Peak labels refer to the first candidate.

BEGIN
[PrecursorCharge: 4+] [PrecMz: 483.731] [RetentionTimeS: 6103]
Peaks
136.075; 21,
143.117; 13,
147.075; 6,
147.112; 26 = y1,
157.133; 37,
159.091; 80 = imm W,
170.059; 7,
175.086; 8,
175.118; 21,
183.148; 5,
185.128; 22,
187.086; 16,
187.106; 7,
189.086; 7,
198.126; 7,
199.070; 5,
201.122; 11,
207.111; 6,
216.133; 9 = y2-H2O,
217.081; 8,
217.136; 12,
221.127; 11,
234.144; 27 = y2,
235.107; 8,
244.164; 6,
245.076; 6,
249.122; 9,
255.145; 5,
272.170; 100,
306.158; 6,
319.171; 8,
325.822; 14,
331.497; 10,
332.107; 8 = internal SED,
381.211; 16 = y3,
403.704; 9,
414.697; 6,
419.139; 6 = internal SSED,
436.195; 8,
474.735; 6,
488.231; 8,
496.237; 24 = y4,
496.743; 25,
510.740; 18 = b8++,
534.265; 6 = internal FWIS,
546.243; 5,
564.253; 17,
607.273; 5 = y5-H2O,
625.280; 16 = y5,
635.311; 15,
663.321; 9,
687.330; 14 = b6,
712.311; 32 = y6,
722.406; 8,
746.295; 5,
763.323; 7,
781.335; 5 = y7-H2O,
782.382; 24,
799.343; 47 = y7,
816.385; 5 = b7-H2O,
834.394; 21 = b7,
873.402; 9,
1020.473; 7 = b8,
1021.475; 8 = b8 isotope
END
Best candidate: KKEDGEFWISSEDFSK
Est. probability: 99%
Modifications: none
Explained intensity: 40%
Bonds covered: 10 of 15
Measured neutral mass: 1930.895 Da
Order not fixed by the main ion series: K1-E6

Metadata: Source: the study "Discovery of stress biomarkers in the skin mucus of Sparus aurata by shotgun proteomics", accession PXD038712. Sample: Sparus aurata. The sample: material: skin mucus; treatment: hypoxia. Enzymatic digestion was performed using trypsin. The mass spectrometer was Q Exactive.